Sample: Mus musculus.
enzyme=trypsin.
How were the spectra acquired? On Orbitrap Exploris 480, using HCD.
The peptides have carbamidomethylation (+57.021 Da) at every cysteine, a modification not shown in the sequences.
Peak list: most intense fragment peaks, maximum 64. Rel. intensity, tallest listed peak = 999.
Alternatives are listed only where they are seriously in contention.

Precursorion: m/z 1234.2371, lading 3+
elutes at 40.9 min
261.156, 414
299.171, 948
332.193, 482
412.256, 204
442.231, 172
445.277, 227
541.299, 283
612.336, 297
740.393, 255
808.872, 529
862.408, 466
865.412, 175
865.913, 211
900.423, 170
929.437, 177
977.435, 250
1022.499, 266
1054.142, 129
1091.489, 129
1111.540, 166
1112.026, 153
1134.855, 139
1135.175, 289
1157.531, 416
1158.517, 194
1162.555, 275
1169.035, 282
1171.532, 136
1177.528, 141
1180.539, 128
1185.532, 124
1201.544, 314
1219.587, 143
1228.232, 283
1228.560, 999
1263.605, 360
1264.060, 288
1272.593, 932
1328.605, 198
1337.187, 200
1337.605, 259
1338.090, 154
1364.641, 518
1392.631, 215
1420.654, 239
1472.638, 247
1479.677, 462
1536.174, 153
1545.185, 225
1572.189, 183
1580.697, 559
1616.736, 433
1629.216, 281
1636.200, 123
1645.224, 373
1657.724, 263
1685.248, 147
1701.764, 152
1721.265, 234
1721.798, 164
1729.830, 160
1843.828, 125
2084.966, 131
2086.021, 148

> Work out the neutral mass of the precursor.
It comes to 3699.689 Da, via (m/z − 1.00728) × 3.

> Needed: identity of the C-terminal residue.
K (lysine).

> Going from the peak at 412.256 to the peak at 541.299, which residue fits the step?
Observed 129.043, residue mass 129.043, matched to glutamate (E).

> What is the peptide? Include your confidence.
- VAQLEAQCQEPCKDSVQIHDTTGKDCQEIANK (prob. 0.99)

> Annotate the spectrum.
ion	m/z
y2	261.156
b3	299.171
y3	332.193
b4	412.256
internal AQLE	442.231
y4	445.277
b5	541.299
b6	612.336
b7	740.393
y14^2	808.872
y7	862.408
y15^2	865.412
y15^2 M+1	865.913
b8	900.423
y16^2	929.437
y8	977.435
y18^2	1022.499
y29^3	1134.855
b10	1157.531
y10	1162.555
b20^2	1169.035
prec-H2O^3	1228.232
prec-NH3^3	1228.560
y11	1263.605
y22-NH3^2	1264.060
y22^2	1272.593
y23-NH3^2	1328.605
y12	1364.641
y24-NH3^2	1392.631
y25-NH3^2	1472.638
y13	1479.677
y26-H2O^2	1536.174
y26^2	1545.185
y27-NH3^2	1572.189
y27^2	1580.697
y14	1616.736
y28-H2O^2	1636.200
y28^2	1645.224
b14	1657.724
b29^2	1685.248
y29^2	1701.764
y15	1729.830
b16	1843.828
b18	2084.966